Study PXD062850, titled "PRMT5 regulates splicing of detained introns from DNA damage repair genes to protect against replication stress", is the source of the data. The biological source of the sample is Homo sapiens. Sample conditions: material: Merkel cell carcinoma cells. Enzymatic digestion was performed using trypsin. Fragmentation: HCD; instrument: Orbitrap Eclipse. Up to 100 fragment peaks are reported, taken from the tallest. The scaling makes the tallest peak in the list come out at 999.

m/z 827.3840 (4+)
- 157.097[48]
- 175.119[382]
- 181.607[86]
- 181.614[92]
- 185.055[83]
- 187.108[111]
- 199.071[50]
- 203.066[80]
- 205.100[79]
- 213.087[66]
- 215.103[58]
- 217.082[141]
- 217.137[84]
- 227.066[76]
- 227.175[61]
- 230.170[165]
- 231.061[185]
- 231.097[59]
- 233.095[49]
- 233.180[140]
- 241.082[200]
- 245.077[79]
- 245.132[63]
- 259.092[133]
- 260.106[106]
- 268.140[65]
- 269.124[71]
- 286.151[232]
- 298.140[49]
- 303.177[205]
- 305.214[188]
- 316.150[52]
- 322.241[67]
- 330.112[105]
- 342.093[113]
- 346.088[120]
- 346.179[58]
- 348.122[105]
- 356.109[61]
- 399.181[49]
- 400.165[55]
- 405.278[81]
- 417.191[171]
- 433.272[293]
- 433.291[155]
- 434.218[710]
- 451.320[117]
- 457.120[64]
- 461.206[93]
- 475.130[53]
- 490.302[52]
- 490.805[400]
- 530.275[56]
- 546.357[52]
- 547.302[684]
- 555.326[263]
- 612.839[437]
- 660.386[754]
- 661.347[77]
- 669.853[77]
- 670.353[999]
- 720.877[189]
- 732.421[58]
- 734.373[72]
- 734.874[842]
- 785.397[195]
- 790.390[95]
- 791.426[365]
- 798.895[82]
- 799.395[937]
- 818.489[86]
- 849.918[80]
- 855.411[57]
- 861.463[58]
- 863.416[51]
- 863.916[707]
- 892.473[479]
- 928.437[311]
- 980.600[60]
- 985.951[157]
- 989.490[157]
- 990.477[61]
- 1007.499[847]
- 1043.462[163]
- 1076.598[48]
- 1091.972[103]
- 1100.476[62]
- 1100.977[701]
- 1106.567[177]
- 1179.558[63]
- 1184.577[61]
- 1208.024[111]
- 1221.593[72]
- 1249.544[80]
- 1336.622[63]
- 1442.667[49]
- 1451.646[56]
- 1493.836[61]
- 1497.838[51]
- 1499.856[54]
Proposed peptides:
- [TMTpro]-QK[TMTpro]DEDDEEEEDDDVDTMLIMQR (confidence 99%)
PTMs: a TMTpro tag on the N-terminus and a TMTpro tag on K2
Theoretical neutral mass: 3305.5048 Da
Share of listed intensity explained: 84%
Cleavages seen: 21 of 21
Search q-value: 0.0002
Protein match: Afadin (AFDN, P55196)
Protein's organism: Homo sapiens
Residues the ladder does not order: none
Peaks accounted for: y1 +R (175.119), y2 +Q (303.177), y3 +M (434.218), y4 +I (547.302), y5 +L (660.386), y6 +M (791.426), y7 +T (892.473), y8 +D (1007.499), y9 +V (1106.567), y10 +D (1221.593), y11 +D (1336.622), y12 +D (1451.646), b1 +[TMTpro]-Q (433.272), b2^2 +K[TMTpro] (433.291), b3 +D (980.600), b3^2 (490.805), b4^2 +E (555.326), b5^2 +D (612.839), b6^2 +D (670.353), b7^2 +E (734.874), b8^2 +E (799.395), b9^2 +E (863.916), b10^2 +E (928.437), b11^2 +D (985.951), b12^2 +D (1043.462), b13^2 +D (1100.977), b15^2 +VD (1208.024), y2-17 (286.151), y3-17 (417.191), y4-17 (530.275), y8-18 (989.490), y8-17 (990.477), b6-18^2 (661.347), b8-18^2 (790.390), b9-17^2 (855.411), b13-18^2 (1091.972), b16-18^2 (1249.544), a1 (405.278), internal DV-28 (187.108), internal DT-18 (199.071), internal DD-28 (203.066), internal TM-28 (205.100), internal DV (215.103), internal DT (217.082), internal ML-28 (217.137), internal DE-18 (227.066), internal LI (227.175), internal DD (231.061), internal EE-28 (231.097), internal TM (233.095), internal EE-18 (241.082), internal DE (245.077), internal ML (245.132), internal EE (259.092), internal MQ (260.106), internal VDT-18 (298.140), internal VDT (316.150), internal DTM-18 (330.112), internal DDD (346.088), internal TML (346.179), internal DTM (348.122), internal DTML (461.206), internal DEDD (475.130), cleaved tag (305.214)